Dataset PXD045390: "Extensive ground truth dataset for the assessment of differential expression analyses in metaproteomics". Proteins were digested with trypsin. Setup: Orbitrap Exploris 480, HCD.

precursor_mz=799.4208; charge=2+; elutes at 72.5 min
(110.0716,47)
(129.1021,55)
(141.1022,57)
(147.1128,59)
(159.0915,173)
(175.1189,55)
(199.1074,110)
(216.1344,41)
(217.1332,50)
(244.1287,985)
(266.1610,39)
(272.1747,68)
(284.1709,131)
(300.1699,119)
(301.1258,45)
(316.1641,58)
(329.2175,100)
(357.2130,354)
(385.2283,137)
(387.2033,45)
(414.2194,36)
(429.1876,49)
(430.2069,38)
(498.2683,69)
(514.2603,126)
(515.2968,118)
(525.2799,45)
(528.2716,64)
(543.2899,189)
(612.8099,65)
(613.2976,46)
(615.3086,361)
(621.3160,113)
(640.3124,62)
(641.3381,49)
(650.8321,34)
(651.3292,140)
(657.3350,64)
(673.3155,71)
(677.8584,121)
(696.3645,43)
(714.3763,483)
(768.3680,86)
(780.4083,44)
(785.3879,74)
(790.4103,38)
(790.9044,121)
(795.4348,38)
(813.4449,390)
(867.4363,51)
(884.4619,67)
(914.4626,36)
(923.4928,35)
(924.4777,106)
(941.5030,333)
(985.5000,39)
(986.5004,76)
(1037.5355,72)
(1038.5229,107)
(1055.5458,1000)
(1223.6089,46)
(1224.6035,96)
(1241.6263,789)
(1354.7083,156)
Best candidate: SGVLWNQVVTETHK
Confidence: 0.99
Runners-up: nothing close
Labelled peaks: 1055.55 (y9+) | 244.13 (b3+) | 1241.63 (y10+) | 714.38 (y6+) | 813.44 (y7+) | 615.31 (y5+) | 357.21 (b4+) | 941.50 (y8+) | 543.29 (b5+) | 159.09 (Imm-W) | 1354.71 (y11+) | 284.17 (y2+) | 514.26 (y4+) | 790.90 (precursor-NH3++) | 677.86 (y11++) | 300.17 (LW internal) | 515.30 (a5+) | 621.32 (y10++) | 1038.52 (y9-NH3+) | 924.48 (y8-NH3+) | 329.22 (a4+) | 1224.60 (y10-NH3+) | 768.37 (b7-NH3+) | 785.39 (b7+) | 1037.54 (y9-H2O+) | 272.17 (LW-CO internal) | 884.46 (b8+) | 657.34 (b6+) | 528.27 (y9++) | 640.31 (b6-NH3+) | 147.11 (y1+) | 129.10 (y1-H2O+) | 867.44 (b8-NH3+) | 429.19 (WNQ internal) | 110.07 (Imm-H) | 1223.61 (y10-H2O+) | 525.28 (b5-H2O+) | 696.36 (y6-H2O+) | 216.13 (a3+) | 266.16 (y2-H2O+) | 795.43 (y7-H2O+) | 790.41 (precursor-H2O++) | 923.49 (y8-H2O+)